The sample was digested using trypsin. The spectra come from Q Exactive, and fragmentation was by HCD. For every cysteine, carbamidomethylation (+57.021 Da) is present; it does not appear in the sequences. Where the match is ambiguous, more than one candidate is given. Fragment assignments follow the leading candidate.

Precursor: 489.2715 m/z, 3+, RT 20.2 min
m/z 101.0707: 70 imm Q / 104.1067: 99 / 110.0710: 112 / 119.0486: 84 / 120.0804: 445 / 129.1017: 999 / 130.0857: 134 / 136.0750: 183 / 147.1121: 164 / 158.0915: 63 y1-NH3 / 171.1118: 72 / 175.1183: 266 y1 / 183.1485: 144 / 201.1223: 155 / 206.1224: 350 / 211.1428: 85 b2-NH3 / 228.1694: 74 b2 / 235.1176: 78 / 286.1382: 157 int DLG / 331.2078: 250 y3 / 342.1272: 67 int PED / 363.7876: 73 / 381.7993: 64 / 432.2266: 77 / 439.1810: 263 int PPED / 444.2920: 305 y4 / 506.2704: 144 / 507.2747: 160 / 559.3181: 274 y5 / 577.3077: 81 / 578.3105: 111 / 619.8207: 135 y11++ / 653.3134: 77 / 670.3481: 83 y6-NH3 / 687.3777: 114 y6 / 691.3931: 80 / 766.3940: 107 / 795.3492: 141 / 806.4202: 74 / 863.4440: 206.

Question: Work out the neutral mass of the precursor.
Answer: Applying (m/z − 1.00728) × 3 yields 1464.793 Da.

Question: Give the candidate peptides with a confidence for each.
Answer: VKPPEDLQDLGVR [0.99]